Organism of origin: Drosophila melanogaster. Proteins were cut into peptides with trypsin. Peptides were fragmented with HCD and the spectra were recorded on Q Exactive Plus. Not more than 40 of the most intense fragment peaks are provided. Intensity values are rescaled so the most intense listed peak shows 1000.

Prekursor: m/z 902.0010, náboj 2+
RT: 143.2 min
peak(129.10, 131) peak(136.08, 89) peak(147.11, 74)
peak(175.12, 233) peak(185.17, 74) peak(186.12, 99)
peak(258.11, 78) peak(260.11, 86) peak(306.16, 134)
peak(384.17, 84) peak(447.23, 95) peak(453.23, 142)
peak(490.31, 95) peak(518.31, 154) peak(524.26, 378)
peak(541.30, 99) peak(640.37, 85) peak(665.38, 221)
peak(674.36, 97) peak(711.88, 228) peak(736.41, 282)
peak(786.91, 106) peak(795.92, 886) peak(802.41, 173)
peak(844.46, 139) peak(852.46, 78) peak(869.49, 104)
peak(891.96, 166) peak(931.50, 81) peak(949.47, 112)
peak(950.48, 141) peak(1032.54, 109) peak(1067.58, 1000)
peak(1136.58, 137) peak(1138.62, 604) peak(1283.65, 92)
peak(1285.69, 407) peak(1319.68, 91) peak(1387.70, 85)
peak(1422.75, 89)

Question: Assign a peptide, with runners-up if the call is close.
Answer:
1. VLPAHFAPTPGNLELAR: very high

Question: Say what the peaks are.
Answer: y1 (175.12), a2 (185.17), int PAH (306.16), int PAHF (453.23), a5 (490.31), b5 (518.31), int PAHFA (524.26), b6 (665.38), y13^2+ (711.88), b7 (736.41), y15-H2O^2+ (786.91), y15^2+ (795.92), y16^2+ (852.46), y8 (869.49), y10 (1067.58), y11 (1138.62), y12 (1285.69), y13 (1422.75)

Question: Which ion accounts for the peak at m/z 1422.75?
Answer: Identity of m/z 1422.75: y13 - the last 13 residues (HFAPTPGNLELAR), charge 1+.

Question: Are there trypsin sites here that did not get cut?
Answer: It has none.

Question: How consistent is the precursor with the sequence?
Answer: Error +2.0 ppm vs. calculated m/z 901.9992.